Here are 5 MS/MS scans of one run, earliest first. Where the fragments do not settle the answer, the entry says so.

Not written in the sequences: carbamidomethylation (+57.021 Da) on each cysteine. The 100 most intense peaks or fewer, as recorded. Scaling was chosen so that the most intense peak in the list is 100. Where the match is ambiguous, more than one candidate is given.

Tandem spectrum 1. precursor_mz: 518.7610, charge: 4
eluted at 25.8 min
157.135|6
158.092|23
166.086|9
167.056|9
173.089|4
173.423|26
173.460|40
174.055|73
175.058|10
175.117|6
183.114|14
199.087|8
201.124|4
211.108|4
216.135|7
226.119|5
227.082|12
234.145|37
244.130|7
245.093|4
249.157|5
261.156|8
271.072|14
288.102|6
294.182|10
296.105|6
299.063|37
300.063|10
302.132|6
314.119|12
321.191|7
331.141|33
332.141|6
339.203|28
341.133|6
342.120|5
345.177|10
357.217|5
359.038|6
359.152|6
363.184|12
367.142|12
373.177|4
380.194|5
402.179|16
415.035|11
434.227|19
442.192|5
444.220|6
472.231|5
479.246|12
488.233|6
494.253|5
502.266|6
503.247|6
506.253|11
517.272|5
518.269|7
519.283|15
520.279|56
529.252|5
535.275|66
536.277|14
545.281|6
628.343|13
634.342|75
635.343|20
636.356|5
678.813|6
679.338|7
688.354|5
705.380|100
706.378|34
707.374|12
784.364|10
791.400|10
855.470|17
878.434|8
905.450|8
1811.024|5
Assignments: y3-H2O 2+ at 173.089, y2-H2O at 216.135, y2 at 234.145, a2 at 249.157, y3-H2O at 345.177, y3 at 363.184, y4 at 434.227, y9-H2O 2+ at 494.253, y9 2+ at 503.247, y5 at 535.275, y5 M+1 at 536.277, y6 at 634.342, y6 M+1 at 635.343, y7-NH3 at 688.354, y7 at 705.380, y7 M+1 at 706.378, y14 2+ at 791.400
First choice: LYAAAGAEYRNWAVTAESK selected as M+1
Conf.: 0.85
Bond coverage: 8 of 18 | Taxon: Fusobacterium nucleatum

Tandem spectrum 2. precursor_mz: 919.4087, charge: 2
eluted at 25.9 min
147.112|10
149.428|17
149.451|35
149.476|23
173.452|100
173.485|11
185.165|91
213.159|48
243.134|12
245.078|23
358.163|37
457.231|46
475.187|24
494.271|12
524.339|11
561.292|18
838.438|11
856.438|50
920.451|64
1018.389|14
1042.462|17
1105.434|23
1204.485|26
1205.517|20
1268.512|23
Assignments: y1 at 147.112, a2 at 185.165, b2 at 213.159, internal IED at 358.163, b4 at 457.231, y8 at 1018.389, y9 at 1105.434, y10 at 1268.512
First choice: VIEDIYSSN(+0.98)EEM(+15.99)YTK
Conf.: 0.80

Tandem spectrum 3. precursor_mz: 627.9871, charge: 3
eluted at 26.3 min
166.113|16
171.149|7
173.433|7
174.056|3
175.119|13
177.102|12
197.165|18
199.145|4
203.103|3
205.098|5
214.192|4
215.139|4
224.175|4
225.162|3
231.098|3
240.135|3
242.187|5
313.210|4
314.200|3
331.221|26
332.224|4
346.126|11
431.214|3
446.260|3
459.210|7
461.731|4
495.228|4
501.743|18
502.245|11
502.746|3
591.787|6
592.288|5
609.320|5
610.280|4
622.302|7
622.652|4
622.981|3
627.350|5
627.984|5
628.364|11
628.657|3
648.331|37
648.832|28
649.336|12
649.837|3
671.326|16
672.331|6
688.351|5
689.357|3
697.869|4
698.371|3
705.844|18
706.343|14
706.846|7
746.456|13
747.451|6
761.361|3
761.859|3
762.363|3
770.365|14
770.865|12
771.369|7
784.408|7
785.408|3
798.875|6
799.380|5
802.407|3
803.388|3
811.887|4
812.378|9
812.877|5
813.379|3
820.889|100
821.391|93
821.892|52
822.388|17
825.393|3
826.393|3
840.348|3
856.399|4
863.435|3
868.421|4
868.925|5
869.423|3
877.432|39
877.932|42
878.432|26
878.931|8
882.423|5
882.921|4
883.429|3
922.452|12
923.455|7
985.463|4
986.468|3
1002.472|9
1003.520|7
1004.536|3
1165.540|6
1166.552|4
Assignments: y2 2+ at 166.113, y1 at 175.119, internal TE-CO at 203.103, a2 at 214.192, internal IT at 215.139, b2-H2O at 224.175, b2-NH3 at 225.162, internal TE at 231.098, b2 at 242.187, y2-H2O at 313.210, y2 at 331.221, y2 M+1 at 332.224, internal TED at 346.126, internal ITED at 459.210, internal LYW(+31.99) at 495.228, y8-NH3 2+ at 501.743, y8-NH3 2+ M+1 at 502.245, y8-NH3 2+ M+2 at 502.746, y9 2+ at 591.787, y9 2+ M+1 at 592.288, p 3+ at 627.984, y10 2+ at 648.331, y10 2+ M+1 at 648.832, y10 2+ M+2 at 649.336, y10 2+ M+3 at 649.837, y6-NH3 at 671.326, y6-NH3 M+1 at 672.331, y6 at 688.351, y6 M+1 at 689.357, y11 2+ at 705.844, y11 2+ M+1 at 706.343, y11 2+ M+2 at 706.846, y12-H2O 2+ at 761.361, y12-H2O 2+ M+1 at 761.859, y12-H2O 2+ M+2 at 762.363, y12 2+ at 770.365, y12 2+ M+1 at 770.865, y12 2+ M+2 at 771.369, y7-NH3 at 784.408, y7-NH3 M+1 at 785.408, y13-H2O 2+ at 811.887, y13-NH3 2+ at 812.378, y13-NH3 2+ M+1 at 812.877, y13-NH3 2+ M+2 at 813.379, y13 2+ at 820.889, y13 2+ M+1 at 821.391, y13 2+ M+2 at 821.892, y13 2+ M+3 at 822.388, y14-H2O 2+ at 868.421, y14-H2O 2+ M+1 at 868.925, y14-H2O 2+ M+2 at 869.423, y14 2+ at 877.432, y14 2+ M+1 at 877.932, y14 2+ M+2 at 878.432, y14 2+ M+3 at 878.931, y8-NH3 at 1002.472, y9-NH3 at 1165.540, y9-NH3 M+1 at 1166.552
First choice: KITEDLYW(+31.99)IGANDRR
Conf.: 0.90
Bond coverage: 9 of 14 | Taxon: Fusobacterium nucleatum

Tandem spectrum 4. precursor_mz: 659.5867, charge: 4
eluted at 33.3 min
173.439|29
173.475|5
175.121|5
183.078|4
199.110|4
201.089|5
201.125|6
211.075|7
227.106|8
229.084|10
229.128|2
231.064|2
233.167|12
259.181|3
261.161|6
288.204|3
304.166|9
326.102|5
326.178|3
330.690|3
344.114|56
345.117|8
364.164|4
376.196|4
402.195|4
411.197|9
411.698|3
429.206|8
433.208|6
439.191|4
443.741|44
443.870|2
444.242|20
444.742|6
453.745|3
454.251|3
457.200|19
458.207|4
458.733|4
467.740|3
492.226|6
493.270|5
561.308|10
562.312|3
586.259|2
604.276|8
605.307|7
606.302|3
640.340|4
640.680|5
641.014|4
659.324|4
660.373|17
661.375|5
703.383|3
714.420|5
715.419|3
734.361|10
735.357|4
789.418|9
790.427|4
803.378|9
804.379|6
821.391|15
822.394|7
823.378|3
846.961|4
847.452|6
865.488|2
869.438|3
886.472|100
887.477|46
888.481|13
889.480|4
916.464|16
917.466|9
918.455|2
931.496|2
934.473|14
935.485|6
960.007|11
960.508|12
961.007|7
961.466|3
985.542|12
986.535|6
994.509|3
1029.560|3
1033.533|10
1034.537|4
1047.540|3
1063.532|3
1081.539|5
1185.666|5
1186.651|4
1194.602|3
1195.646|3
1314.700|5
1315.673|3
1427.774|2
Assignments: y1 at 175.121, internal PE-CO at 199.110, a2 at 201.089, internal SI at 201.125, b2-H2O at 211.075, internal PE at 227.106, b2 at 229.084, internal DD at 231.064, internal LF-CO at 233.167, internal LF at 261.161, y2 at 304.166, b3-H2O at 326.102, y5 2+ at 330.690, b3 at 344.114, b3 M+1 at 345.117, internal PEH at 364.164, y3 at 433.208, b4-H2O at 439.191, y7 2+ at 443.741, y7 2+ M+1 at 444.242, y7 2+ M+2 at 444.742, b4 at 457.200, b4 M+1 at 458.207, internal PEHQ at 492.226, y8 2+ at 493.270, y4 at 561.308, y4 M+1 at 562.312, b5-H2O at 586.259, b5 at 604.276, internal PEHQL at 605.307, y16 3+ at 640.340, y16 3+ M+1 at 640.680, y16 3+ M+2 at 641.014, y6 at 789.418, y6 M+1 at 790.427, y14 2+ at 846.961, y7-NH3 at 869.438, y7 at 886.472, y7 M+1 at 887.477, y7 M+2 at 888.481, y7 M+3 at 889.480, y16 2+ at 960.007, y16 2+ M+1 at 960.508, y16 2+ M+2 at 961.007, y8 at 985.542, y10 at 1185.666, y20-NH3 2+ at 1195.646, y11 at 1314.700, y12 at 1427.774
First choice: (+42.01)-ADDLFIPEHQLESIVPEVKEER
Conf.: 0.45
Next best: (+42.01)-ADDLFLPEHQLESIVPEVKEER [0.45]
The sequence fits with Ile and with Leu.

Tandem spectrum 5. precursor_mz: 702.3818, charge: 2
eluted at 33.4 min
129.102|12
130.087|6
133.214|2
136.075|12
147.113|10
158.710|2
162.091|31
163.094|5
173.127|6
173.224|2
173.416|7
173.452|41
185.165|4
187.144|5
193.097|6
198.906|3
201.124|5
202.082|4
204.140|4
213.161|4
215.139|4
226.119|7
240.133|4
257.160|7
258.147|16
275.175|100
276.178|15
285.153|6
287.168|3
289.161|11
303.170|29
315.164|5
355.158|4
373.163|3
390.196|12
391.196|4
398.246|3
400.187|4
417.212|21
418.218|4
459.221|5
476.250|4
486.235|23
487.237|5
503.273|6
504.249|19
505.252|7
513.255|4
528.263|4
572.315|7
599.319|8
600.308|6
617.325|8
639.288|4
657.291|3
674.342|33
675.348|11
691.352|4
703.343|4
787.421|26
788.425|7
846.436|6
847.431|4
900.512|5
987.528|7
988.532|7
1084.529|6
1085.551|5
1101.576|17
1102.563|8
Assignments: y1-H2O at 129.102, y1-NH3 at 130.087, imm(Y) at 136.075, y1 at 147.113, internal SL-CO at 173.127, internal SL at 201.124, internal NS at 202.082, y2-H2O at 257.160, y2-NH3 at 258.147, y2 at 275.175, y2 M+1 at 276.178, b2-H2O at 285.153, b2 at 303.170, internal NSL at 315.164, y3-NH3 at 373.163, y3 at 390.196, y3 M+1 at 391.196, b3-NH3 at 400.187, b3 at 417.212, b3 M+1 at 418.218, a4 at 476.250, b4-H2O at 486.235, b4-H2O M+1 at 487.237, y4 at 503.273, b4 at 504.249, b4 M+1 at 505.252, b5-H2O at 599.319, b5-NH3 at 600.308, b5 at 617.325, y6 at 674.342, y6 M+1 at 675.348, b7 at 787.421, b7 M+1 at 788.425, y8 at 900.512, y9 at 987.528, y9 M+1 at 988.532, y10 at 1101.576
First choice: (+26.02)-LYNSLIGNLDQK
Conf.: 0.85
Bond coverage: 10 of 11 | Taxon: Fusobacterium nucleatum

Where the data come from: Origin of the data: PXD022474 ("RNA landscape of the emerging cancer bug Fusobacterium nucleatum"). Taxon: Fusobacterium nucleatum subsp. nucleatum ATCC 23726. Sample details: strain: ATCC 23726. Cleavage enzyme: trypsin. Fragmentation: HCD; instrument: Orbitrap Fusion.